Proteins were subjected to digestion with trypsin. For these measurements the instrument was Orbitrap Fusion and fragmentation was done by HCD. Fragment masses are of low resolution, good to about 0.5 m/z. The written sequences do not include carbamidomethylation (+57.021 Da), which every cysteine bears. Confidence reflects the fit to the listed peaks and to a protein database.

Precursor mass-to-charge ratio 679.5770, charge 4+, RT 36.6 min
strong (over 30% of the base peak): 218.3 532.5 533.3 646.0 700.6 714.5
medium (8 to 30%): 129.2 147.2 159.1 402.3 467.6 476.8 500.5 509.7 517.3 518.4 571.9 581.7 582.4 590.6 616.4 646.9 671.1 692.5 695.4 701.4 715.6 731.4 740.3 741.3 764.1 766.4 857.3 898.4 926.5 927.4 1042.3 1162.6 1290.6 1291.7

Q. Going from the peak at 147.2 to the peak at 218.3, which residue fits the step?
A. gap=71.1; residue=alanine (A); residue mass=71.0

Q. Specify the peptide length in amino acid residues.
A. 24 amino acid residues.

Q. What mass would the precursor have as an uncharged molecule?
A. 2714.279 Da = 4 × (m/z − 1.00728).

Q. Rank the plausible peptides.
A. RYEAYGWHVQHVADGNTDVDAIAK
Estimated probability: 99%

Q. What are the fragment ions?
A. a1 or y1-H2O 129.2, y1 147.2, imm(W) 159.1, y2 218.3, y4 402.3, b12^3 509.7, y5 517.3, b8^2 532.5, b14^3 571.9, b9^2 581.7, y6 616.4, b10^2 646.0, b18^3 700.6, b11^2 714.5, y7 731.4, b6 740.3, b12^2 764.1, b14^2 or b23^3 857.3, a7 898.4, b7 926.5, b7 iso1 927.4, b9 1162.6, b10 1290.6, b10 iso1 1291.7